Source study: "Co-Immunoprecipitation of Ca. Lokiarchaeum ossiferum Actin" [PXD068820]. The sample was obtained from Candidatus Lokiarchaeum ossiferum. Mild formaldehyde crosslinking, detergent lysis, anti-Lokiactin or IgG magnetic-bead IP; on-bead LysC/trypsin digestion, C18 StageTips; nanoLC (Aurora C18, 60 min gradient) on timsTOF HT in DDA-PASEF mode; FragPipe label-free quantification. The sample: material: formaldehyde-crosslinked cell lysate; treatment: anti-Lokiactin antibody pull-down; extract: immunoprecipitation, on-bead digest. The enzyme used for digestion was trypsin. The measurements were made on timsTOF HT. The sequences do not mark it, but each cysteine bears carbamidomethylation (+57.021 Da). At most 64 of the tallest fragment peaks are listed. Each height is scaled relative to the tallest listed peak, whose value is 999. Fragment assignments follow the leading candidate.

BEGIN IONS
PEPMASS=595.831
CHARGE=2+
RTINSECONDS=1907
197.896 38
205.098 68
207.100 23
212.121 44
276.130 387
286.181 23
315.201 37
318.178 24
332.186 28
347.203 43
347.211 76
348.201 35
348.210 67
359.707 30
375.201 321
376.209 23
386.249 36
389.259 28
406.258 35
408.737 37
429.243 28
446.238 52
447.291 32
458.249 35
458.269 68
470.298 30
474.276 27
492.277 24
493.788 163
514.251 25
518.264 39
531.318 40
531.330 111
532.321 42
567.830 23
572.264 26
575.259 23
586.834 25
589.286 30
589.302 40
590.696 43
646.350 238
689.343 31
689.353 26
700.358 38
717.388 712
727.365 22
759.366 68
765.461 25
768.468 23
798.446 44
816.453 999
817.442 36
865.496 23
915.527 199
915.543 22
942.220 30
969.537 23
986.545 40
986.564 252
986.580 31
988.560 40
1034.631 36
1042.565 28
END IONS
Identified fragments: y4 at 531.330 | y5 +D at 646.350 | y6 +A at 717.388 | y7 +V at 816.453 | y7^2+ at 408.737 | y8 +V at 915.527 | y8^2+ at 458.269 | y9 +A at 986.564 | y9^2+ at 493.788 | b2 +GF at 205.098 | b3 +A at 276.130 | b4 +V at 375.201 | b5 +V at 474.276 | y6-NH3 at 700.358 | y7-H2O at 798.446 | y9-NH3 at 969.537 | a4 at 347.211 | precursor-H2O^2+ at 586.834
Putative peptide: GFAVVADQ[Deamidated]VRK
Probability correct: 0.95
Mods: deamidation on Q8 | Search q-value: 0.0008 | Order not fixed by the main ion series: G1-F2, Q8-K11